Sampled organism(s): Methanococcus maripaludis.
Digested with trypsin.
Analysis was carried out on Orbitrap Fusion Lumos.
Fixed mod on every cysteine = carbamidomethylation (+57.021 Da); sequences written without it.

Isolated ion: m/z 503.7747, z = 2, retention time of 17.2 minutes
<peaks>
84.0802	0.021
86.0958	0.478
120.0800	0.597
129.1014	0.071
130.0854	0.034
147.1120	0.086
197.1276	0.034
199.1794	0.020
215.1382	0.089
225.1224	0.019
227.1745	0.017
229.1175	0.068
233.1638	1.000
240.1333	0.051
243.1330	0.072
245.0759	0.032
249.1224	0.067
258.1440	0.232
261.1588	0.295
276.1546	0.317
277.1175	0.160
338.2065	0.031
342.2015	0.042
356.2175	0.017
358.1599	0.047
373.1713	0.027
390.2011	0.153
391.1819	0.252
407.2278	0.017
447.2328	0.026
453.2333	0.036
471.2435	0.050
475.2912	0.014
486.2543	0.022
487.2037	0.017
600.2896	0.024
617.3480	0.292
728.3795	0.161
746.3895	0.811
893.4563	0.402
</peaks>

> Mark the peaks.
147.1120 (y1); 276.1546 (y2); 391.1819 (y3); 617.3480 (y5); 746.3895 (y6); 893.4563 (y7); 447.2328 (y7^2+); 261.1588 (b2); 390.2011 (b3); 129.1014 (y1-H2O); 130.0854 (y1-NH3); 258.1440 (y2-H2O); 373.1713 (y3-H2O); 486.2543 (y4-H2O); 728.3795 (y6-H2O); 233.1638 (a2); 199.1794 (IL-CO internal); 215.1382 (EI-CO internal); 225.1224 (EI-H2O internal); 227.1745 (IL internal); 229.1175 (LD internal); 243.1330 (EI internal); 245.0759 (DE internal); 249.1224 (FE-CO internal); 277.1175 (FE internal); 338.2065 (EIL-H2O internal); 342.2015 (ILD internal); 356.2175 (EIL internal); 358.1599 (LDE internal); 471.2435 (EILD internal); 84.0802 (imm(K-NH3)); 86.0958 (imm(L/I)); 120.0800 (imm(F))

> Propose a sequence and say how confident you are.
1. LFEILDEK (high)

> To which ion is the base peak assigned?
The ion observed at m/z 233.1638 is a2. It represents the first 2 residues (LF), charge 1+, minus CO.

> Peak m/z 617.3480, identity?
The peak at m/z 617.3480 is assigned to y5, which represents the last 5 residues (ILDEK), charge 1+.

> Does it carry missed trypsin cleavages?
None were missed.

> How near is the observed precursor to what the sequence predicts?
-3.4 ppm, based on a calculated m/z of 503.7764.